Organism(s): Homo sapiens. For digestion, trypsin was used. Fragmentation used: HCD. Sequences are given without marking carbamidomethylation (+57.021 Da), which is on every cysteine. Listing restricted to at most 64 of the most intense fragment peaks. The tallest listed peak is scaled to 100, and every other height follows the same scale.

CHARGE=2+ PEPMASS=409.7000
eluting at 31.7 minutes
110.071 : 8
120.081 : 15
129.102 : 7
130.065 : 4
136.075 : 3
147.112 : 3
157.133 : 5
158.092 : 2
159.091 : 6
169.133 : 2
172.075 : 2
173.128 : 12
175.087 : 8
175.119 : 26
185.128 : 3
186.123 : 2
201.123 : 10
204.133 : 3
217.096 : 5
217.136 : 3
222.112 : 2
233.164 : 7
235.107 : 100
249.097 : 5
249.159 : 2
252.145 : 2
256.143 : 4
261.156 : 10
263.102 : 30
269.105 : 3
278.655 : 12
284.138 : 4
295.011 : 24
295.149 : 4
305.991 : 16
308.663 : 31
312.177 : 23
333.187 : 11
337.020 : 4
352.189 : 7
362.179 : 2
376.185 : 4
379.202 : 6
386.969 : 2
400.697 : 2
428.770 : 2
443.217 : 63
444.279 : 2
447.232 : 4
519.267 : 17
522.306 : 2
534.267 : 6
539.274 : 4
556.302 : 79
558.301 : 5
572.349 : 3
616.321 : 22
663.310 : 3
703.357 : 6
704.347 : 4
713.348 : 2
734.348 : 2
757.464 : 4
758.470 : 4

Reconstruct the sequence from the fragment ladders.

A neutral mass of 817.385 Da follows from the precursor at m/z 409.7000 with charge 2+.

From the C-terminus, the y series, with water plus one proton (19.018) as its origin:
y1 175.119: +156.101 = R
y2 312.177: +137.058 = H
y3 443.217: +131.040 = M
y4 556.302: +113.085 = L/I
Beyond the last y ion, up to the whole peptide (MH+): 262.09 = a gap, perhaps D + F, or M + M

b-ion ladder, read starting at the N-terminus, from a single proton (1.007):
b2 263.102: +262.095 = a gap, perhaps D + F, or M + M
b3 376.185: +113.083 = L/I
Subtracting water and the last b ion from MH+: 424.20 = an unresolved gap

Result: <gap 262.095>LMHR, incomplete where a mass is shown. Mass does not tell L from I, so L stands for either.

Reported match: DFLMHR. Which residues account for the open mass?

- DF: calculated 262.095, observed 262.095
Its calculated mass is 817.390 Da, and the precursor gives 817.385.

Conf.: probable
Marked peaks: {"imm. H": 110.071, "imm. F": 120.081, "y(1)-NH3": 158.092, "y(1)": 175.119, "a(2)": 235.107, "b(2)": 263.102, "MH internal": 269.105, "y(4)++": 278.655, "y(2)-NH3": 295.149, "y(2)": 312.177, "y(5)++": 352.189, "b(3)": 376.185, "precursor-H2O++": 400.697, "y(3)": 443.217, "y(4)-NH3": 539.274, "y(4)": 556.302}